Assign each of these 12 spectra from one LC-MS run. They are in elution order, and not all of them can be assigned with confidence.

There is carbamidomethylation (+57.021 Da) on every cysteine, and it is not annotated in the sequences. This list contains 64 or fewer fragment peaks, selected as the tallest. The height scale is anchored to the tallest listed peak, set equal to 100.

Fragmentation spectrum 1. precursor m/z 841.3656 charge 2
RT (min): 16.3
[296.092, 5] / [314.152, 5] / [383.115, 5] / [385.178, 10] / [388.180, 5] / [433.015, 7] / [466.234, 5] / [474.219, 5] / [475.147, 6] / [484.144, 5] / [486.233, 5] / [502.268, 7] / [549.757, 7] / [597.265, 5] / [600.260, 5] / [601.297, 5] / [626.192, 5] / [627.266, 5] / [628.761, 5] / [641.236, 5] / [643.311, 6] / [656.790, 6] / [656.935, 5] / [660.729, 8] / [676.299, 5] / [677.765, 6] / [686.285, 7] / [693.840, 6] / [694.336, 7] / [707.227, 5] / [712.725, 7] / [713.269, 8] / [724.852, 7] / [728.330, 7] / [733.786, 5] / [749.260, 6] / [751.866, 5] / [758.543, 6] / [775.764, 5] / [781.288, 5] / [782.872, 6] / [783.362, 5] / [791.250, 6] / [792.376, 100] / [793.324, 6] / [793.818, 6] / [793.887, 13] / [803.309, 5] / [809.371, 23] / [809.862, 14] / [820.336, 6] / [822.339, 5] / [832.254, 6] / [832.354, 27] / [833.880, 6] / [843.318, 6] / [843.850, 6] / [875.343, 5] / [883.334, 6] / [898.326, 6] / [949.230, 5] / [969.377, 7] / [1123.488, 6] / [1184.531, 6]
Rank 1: KS(ph)PTM(ox)EQAVQTASAH (confidence 70%) or KSPT(ph)M(ox)EQAVQTASAH (confidence 5%)
Positional isomers that this scan does not fully resolve.
Assigned peaks under the best match: 314.152 is y3; 385.178 is y4; 388.180 is int(QTAS); 486.233 is y5; 549.757 is b10-H3PO4++; 597.265 is y6-NH3; 641.236 is b5; 728.330 is y14-H3PO4++; 792.376 is parent-H3PO4++; 809.371 is parent-CH4SO++; 832.354 is parent-H2O++; 898.326 is b7; 969.377 is b8

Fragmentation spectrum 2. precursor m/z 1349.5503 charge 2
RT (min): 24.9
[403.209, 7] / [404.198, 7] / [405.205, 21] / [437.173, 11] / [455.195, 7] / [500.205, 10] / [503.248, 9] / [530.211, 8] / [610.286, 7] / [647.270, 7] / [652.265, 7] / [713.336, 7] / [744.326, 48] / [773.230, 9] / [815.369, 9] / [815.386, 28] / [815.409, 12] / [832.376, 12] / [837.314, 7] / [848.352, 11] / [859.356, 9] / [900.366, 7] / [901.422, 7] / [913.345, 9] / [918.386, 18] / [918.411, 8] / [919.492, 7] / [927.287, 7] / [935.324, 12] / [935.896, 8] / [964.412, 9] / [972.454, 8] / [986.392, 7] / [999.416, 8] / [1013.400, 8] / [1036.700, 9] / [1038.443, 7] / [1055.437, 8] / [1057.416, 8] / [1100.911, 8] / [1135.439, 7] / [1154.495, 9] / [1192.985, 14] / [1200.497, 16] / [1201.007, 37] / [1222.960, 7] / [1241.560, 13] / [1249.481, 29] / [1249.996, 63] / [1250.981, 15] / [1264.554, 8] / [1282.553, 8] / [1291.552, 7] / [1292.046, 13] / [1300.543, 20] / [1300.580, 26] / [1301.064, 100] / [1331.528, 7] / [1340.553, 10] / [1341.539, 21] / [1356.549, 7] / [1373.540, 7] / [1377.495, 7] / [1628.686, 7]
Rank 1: SIPNSSSGPYGS(ph)QDSVHSSPEDGGGGR (confidence 70%) or SIPNSSSGPYGSQDS(ph)VHSSPEDGGGGR (confidence 10%)
Positional isomers that this scan does not fully resolve.
Assigned peaks under the best match: 403.209 is y5; 647.270 is y7; 744.326 is y8; 900.366 is y10-H2O; 918.386 is y10; 935.896 is y19-H3PO4++; 964.412 is y20-H3PO4++; 972.454 is b10-H2O; 1013.400 is y20++; 1038.443 is y11-NH3; 1055.437 is y11; 1135.439 is y23-NH3++; 1200.497 is y25-H3PO4++; 1201.007 is y25-H3PO4++ 13C; 1241.560 is y13; 1249.481 is y25++; 1300.580 is parent-H3PO4++; 1340.553 is parent-H2O++

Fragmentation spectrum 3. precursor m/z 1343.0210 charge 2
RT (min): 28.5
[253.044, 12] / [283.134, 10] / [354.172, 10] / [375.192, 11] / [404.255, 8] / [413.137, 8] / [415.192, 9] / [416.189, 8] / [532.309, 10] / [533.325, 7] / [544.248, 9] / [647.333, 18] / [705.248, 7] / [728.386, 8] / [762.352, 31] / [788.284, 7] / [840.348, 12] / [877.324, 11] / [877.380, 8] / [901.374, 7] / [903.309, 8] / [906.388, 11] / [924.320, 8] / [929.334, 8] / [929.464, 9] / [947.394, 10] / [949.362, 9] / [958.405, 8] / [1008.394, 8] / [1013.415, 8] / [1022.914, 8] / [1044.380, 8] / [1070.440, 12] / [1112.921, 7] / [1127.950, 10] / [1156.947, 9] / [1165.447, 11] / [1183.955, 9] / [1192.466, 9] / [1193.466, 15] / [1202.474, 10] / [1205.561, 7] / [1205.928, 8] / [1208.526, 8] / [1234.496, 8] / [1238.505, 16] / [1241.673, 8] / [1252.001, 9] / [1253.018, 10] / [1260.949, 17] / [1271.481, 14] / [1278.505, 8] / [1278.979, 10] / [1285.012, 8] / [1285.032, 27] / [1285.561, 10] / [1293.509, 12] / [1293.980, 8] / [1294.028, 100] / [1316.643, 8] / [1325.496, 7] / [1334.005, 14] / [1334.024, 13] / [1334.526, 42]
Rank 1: EGDELEDN(deam)GKNFYES(ph)DDDQKEK (confidence 80%) or EGDELEDNGKN(deam)FYES(ph)DDDQKEK (confidence 5%)
Organism: Homo sapiens
Assigned peaks under the best match: 404.255 is y3; 413.137 is b4-H2O; 415.192 is int(N(deam)GKN); 532.309 is y4; 647.333 is y5; 762.352 is y6; 788.284 is b7; 877.380 is y7; 903.309 is b8; 949.362 is y15++; 1044.380 is y8; 1070.440 is b10-H2O; 1127.950 is y18++; 1183.955 is y19-NH3++; 1192.466 is y19++; 1202.474 is b11; 1238.505 is y10-H3PO4; 1260.949 is b21-H2O++; 1278.505 is y21++; 1294.028 is parent-H3PO4++; 1334.024 is parent-H2O++; 1334.526 is parent-NH3++

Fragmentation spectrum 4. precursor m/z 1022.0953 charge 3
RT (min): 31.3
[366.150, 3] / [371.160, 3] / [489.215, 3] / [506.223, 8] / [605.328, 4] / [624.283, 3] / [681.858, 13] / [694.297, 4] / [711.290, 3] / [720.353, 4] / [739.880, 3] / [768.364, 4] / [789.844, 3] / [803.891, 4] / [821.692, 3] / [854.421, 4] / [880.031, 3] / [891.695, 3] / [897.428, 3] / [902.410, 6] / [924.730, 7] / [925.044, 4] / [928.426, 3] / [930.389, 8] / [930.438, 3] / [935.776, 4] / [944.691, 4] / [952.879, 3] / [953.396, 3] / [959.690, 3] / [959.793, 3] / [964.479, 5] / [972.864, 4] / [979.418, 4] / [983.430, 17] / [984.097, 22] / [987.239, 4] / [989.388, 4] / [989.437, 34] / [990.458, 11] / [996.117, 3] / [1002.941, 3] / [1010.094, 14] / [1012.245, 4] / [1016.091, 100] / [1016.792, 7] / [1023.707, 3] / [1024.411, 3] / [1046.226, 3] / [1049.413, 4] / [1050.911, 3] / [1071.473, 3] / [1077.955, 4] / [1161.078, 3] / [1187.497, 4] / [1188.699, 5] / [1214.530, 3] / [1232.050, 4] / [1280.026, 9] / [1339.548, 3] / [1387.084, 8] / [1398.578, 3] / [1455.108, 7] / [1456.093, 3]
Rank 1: EYVNSTSEES(ph)HDEDEIRPVQQQDLH (confidence 80%) or EYVNSTS(ph)EESHDEDEIRPVQQQDLH (confidence 5%)
Positional isomers that this scan does not fully resolve.
Organism: Homo sapiens
Assigned peaks under the best match: 506.223 is b4; 681.858 is y11++; 694.297 is b6; 768.364 is y6; 803.891 is y13++; 924.730 is y23+++; 964.479 is y8; 972.864 is b16++; 989.437 is parent-H3PO4+++; 1016.091 is parent-H2O+++; 1050.911 is b17++; 1077.955 is y17++; 1280.026 is y21++; 1398.578 is b23++; 1455.108 is b24++

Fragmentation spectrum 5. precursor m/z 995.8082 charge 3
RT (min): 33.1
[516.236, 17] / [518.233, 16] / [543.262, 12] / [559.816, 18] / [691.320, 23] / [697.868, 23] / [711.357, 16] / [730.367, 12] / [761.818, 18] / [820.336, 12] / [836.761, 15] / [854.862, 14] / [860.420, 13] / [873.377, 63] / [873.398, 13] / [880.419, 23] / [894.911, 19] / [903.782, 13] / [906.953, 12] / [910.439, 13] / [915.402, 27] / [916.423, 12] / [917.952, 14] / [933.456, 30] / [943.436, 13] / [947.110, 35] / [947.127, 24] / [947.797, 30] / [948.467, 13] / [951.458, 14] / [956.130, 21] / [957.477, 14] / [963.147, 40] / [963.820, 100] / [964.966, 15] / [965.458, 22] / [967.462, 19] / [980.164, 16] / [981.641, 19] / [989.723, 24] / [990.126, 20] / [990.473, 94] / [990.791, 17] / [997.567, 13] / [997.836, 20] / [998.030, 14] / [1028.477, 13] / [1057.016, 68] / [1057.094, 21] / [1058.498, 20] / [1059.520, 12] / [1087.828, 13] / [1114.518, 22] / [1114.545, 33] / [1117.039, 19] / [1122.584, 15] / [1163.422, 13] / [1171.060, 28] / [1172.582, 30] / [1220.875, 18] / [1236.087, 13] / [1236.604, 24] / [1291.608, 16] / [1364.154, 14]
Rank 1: STAQQELDGKPAS(ph)PTPVIVASHTANKEE (confidence 45%) or STAQQELDGKPASPT(ph)PVIVASHTANKEE (confidence 20%)
Positional isomers that this scan does not fully resolve.
Assigned peaks under the best match: 516.236 is b5; 543.262 is y10++; 691.320 is y6; 697.868 is y13++; 873.398 is b8; 880.419 is y16++; 915.402 is y8; 963.147 is parent-H3PO4+++; 990.126 is parent-NH3+++; 1057.016 is y20++; 1058.498 is b10; 1114.545 is y21++; 1171.060 is y22++

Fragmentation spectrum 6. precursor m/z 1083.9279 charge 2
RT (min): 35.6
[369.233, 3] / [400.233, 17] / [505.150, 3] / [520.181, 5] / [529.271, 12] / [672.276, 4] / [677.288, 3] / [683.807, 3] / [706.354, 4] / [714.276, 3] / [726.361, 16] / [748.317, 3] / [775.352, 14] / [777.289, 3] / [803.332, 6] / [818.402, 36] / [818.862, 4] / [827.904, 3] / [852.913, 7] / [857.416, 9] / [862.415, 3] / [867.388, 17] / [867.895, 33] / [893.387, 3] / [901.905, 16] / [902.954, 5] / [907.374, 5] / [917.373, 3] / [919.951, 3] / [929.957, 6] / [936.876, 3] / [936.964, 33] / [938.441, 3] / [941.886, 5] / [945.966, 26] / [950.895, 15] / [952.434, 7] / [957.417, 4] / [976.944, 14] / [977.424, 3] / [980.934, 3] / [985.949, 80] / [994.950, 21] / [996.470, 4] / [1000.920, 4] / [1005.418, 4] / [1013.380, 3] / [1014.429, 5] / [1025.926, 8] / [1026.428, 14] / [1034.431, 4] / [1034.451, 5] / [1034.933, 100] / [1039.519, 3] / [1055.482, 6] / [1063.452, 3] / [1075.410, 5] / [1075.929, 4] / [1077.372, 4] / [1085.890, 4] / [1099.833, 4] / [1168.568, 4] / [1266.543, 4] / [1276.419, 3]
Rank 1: S(ph)VS(ph)PSPSVLS(ph)EGRDEPQR (confidence 65%) or S(ph)VSPS(ph)PSVLS(ph)EGRDEPQR (confidence 15%) or SVS(ph)PS(ph)PSVLS(ph)EGRDEPQR (confidence 15%)
Positional isomers that this scan does not fully resolve.
Organism: Homo sapiens
Assigned peaks under the best match: 400.233 is y3; 520.181 is b5-H3PO4; 529.271 is y4; 726.361 is y13-H3PO4++; 775.352 is y13++; 803.332 is b8-H3PO4; 818.402 is y15-H3PO4++; 818.862 is y14++; 857.416 is y7; 867.388 is y15++; 867.895 is y15++ 13C; 901.905 is y16-H3PO4++; 941.886 is y16-H2O++; 950.895 is y16++; 1034.933 is parent-H3PO4++; 1055.482 is y9-H3PO4; 1075.410 is parent-NH3++; 1168.568 is y10-H3PO4; 1266.543 is y10

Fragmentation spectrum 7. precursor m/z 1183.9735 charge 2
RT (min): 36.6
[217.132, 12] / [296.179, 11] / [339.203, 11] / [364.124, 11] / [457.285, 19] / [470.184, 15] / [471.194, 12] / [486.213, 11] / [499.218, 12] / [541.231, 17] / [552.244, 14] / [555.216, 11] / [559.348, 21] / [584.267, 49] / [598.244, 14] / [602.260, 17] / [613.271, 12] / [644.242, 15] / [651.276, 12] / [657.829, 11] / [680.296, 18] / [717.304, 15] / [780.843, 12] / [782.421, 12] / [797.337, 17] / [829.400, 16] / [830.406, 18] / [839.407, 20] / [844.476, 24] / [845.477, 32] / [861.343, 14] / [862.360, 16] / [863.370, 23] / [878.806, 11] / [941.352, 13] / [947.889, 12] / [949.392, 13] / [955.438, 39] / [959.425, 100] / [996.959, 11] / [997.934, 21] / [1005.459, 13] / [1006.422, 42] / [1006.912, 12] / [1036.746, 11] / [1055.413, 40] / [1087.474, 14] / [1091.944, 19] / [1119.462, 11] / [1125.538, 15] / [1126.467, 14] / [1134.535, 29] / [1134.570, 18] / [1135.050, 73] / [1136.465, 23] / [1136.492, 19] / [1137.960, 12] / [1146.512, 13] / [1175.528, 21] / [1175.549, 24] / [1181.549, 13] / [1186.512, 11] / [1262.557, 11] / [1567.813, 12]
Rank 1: ADAPDAGAQSDS(ph)ELPSYHQNDV (confidence 55%) or ADAPDAGAQS(ph)DSELPSYHQNDV (confidence 35%)
Positional isomers that this scan does not fully resolve.
Organism: Homo sapiens
Assigned peaks under the best match: 470.184 is b5; 541.231 is b6; 598.244 is b7; 613.271 is int(PSYHQ); 651.276 is b8-H2O; 797.337 is b9; 862.360 is y7; 949.392 is y17++; 959.425 is y8; 1006.422 is y19-H3PO4++; 1006.912 is y18++; 1055.413 is y19++

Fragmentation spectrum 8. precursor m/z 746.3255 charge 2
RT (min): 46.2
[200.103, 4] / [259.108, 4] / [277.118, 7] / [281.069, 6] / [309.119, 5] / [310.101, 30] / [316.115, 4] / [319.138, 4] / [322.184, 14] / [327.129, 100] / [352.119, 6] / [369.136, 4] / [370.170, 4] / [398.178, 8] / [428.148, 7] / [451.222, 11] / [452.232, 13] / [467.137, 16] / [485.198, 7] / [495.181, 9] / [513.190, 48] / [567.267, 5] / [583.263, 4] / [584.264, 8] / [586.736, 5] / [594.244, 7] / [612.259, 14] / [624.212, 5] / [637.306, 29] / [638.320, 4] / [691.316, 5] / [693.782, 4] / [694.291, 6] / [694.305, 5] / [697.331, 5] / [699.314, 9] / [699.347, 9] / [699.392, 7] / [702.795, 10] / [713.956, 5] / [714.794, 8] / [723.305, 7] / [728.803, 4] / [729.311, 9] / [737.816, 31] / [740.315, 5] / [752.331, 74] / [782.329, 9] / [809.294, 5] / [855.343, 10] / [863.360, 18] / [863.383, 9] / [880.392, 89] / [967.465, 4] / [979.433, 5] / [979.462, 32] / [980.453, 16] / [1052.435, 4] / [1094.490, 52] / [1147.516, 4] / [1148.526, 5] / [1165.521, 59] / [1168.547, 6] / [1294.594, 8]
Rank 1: S(-h2o)QEADVQDWEFR (confidence 75%) or SQE(-h2o)ADVQDWEFR (confidence 15%)
Positional isomers that this scan does not fully resolve.
Organism: Homo sapiens
Assigned peaks under the best match: 259.108 is int(EF-H2O); 277.118 is int(EF); 309.119 is b3-H2O; 310.101 is b3-NH3; 316.115 is int(EAD); 322.184 is y2; 327.129 is b3; 451.222 is y3; 485.198 is a5; 495.181 is b5-H2O; 513.190 is b5; 583.263 is y9++; 584.264 is a6; 594.244 is b6-H2O; 612.259 is b6; 637.306 is y4; 737.816 is parent-NH3++; 740.315 is b7; 752.331 is y5; 855.343 is b8; 863.360 is y6-NH3; 880.392 is y6; 979.462 is y7; 1094.490 is y8; 1147.516 is y9-H2O; 1148.526 is y9-H2O 13C; 1165.521 is y9

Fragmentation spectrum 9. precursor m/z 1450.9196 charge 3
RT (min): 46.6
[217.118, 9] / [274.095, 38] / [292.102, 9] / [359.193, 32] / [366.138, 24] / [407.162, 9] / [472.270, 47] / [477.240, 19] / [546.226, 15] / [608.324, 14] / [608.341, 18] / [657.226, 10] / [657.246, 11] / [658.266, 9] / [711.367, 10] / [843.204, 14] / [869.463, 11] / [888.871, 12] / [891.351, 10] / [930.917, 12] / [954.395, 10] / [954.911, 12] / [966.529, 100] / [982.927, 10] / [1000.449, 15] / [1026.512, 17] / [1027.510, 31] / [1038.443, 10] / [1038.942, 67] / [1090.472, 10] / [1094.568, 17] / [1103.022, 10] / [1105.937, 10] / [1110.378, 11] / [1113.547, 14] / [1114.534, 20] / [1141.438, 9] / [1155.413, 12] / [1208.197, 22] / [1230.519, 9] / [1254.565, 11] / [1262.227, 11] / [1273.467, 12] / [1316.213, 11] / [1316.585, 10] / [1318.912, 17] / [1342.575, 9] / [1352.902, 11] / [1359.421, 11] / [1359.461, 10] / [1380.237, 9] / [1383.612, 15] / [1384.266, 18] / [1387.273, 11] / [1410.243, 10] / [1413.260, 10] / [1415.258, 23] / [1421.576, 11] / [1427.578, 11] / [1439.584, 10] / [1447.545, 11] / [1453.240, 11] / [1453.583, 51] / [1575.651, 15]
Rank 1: APTPVSASSEVSPES(ph)QEDSET(ph)PAEEDSGS(ph)EQPPNSVLPDK (confidence 25%) or APTPVSASSEVSPESQEDS(ph)ET(ph)PAEEDSGS(ph)EQPPNSVLPDK (confidence 20%) or APTPVSASSEVSPES(ph)QEDS(ph)ETPAEEDSGS(ph)EQPPNSVLPDK (confidence 15%) or APTPVSASSEVS(ph)PES(ph)QEDSETPAEEDSGS(ph)EQPPNSVLPDK (confidence 10%)
Positional isomers that this scan does not fully resolve.
Assigned peaks under the best match: 359.193 is y3; 472.270 is y4; 608.341 is int(PPNSVL); 711.367 is b8; 869.463 is y8; 954.395 is y17++; 966.529 is y9; 1026.512 is b11; 1038.443 is y19++; 1094.568 is y10; 1113.547 is b12

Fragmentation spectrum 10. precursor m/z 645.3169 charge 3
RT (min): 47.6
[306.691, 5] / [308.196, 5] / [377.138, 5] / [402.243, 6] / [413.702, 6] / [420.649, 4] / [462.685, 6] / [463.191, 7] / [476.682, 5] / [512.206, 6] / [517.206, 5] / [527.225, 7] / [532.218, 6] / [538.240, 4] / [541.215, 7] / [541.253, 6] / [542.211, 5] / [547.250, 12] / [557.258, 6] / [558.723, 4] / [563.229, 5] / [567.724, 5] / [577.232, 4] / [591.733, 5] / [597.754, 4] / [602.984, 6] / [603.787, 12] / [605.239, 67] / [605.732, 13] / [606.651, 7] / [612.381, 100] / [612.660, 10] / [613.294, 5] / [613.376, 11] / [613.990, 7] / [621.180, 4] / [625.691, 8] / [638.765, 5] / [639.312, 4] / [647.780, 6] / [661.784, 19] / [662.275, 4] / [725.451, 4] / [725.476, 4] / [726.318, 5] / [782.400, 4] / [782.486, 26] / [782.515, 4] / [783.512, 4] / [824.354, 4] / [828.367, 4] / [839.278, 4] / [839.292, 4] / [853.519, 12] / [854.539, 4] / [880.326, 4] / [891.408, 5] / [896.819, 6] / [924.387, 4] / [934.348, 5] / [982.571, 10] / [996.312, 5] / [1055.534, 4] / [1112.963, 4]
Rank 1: PSSREDS(ph)LEAGLPLQVR (confidence 55%) or PSS(ph)REDSLEAGLPLQVR (confidence 20%) or PS(ph)SREDSLEAGLPLQVR (confidence 20%)
Positional isomers that this scan does not fully resolve.
Organism: Homo sapiens
Assigned peaks under the best match: 306.691 is y5++; 402.243 is y3; 532.218 is b9-H2O++; 541.215 is b9++; 557.258 is b5; 567.724 is b10-H2O++; 605.239 is b11++; 612.381 is y5; 612.660 is parent-H3PO4+++; 639.312 is parent-H2O+++; 661.784 is b12++; 725.476 is y6; 782.486 is y7; 839.292 is b7; 853.519 is y8; 982.571 is y9

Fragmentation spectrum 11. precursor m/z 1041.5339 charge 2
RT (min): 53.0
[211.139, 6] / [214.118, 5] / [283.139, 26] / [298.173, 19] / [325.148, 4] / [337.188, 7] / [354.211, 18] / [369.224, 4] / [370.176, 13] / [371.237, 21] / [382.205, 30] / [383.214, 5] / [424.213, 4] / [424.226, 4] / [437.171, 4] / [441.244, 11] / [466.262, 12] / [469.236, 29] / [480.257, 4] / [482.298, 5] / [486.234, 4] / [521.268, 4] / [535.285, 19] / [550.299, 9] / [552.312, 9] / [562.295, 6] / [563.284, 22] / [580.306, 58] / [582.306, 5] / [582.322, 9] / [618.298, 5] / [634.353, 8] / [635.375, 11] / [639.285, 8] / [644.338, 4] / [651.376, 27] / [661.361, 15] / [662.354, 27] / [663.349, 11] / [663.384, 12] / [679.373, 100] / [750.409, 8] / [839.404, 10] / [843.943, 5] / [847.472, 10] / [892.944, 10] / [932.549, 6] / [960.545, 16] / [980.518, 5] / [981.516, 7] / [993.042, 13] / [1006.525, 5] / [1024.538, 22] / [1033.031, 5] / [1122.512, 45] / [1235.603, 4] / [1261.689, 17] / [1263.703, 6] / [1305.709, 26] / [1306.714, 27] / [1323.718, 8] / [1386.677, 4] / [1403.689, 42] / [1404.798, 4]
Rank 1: PLSPANVPALPGETVTS(ph)PVR (confidence 75%) or PLSPANVPALPGETVT(ph)SPVR (confidence 10%)
Positional isomers that this scan does not fully resolve.
Organism: Homo sapiens
Assigned peaks under the best match: 211.139 is b2; 214.118 is int(NV); 283.139 is int(PAN); 298.173 is b3; 354.211 is y3-NH3; 371.237 is y3; 382.205 is int(PANV); 466.262 is b5; 550.299 is int(PANVPA); 552.312 is a6; 562.295 is b6-H2O; 563.284 is b6-NH3; 580.306 is b6; 618.298 is y11++; 639.285 is y5; 651.376 is a7; 661.361 is b7-H2O; 662.354 is b7-NH3; 679.373 is b7; 839.404 is y7; 843.943 is y17-H3PO4++; 847.472 is b9; 892.944 is y17++; 932.549 is a10; 960.545 is b10; 1024.538 is y10-H3PO4; 1033.031 is parent-NH3++; 1122.512 is y10; 1235.603 is y11; 1305.709 is y13-H3PO4; 1306.714 is y13-H3PO4 13C; 1386.677 is y13-NH3; 1403.689 is y13; 1404.798 is y14-H3PO4

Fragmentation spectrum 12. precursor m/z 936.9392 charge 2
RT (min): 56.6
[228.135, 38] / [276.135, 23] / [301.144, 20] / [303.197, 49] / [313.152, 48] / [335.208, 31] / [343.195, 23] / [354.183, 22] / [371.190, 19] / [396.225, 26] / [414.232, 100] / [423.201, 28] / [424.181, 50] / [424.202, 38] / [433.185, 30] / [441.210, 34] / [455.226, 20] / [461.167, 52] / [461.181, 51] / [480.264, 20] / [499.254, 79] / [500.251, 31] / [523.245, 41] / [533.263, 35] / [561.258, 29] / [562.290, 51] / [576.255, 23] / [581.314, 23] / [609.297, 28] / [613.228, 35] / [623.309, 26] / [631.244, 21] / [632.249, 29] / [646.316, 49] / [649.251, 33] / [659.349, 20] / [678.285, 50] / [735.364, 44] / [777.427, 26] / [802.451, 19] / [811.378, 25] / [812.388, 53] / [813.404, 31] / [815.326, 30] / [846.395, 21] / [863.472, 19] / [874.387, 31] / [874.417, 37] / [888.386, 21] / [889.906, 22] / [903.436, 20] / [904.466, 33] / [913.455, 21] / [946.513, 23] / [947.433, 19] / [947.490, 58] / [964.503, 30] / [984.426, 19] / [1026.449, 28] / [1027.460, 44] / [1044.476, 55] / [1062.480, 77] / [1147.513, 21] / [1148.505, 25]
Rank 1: ALTQPS(ph)PVSTPSSVQFF (confidence 85%)
Mods: phosphorylation on S6 | Organism: Homo sapiens | Specificity: one end was not made by the enzyme
Assigned peaks: 313.152 is y2; 343.195 is int(LTQ); 371.190 is int(PSSV); 396.225 is b4-H2O; 414.232 is b4; 423.201 is y3-H2O; 424.181 is y3-NH3; 441.210 is y3; 523.245 is y4-NH3; 609.297 is y5-H2O; 646.316 is int(PSSVQF); 649.251 is int(PS(ph)PVST); 678.285 is b6; 964.503 is b10-H3PO4; 1044.476 is b10-H2O; 1062.480 is b10

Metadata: The material is from Homo sapiens. Tissue ground in liquid nitrogen, Triton X-100 lysis, TCA precipitation, trypsin digestion; IMAC phosphopeptide enrichment for phosphoproteome; nanoElute nanoLC on 25 cm C18 column, timsTOF Pro in PASEF mode. Digestion enzyme: trypsin.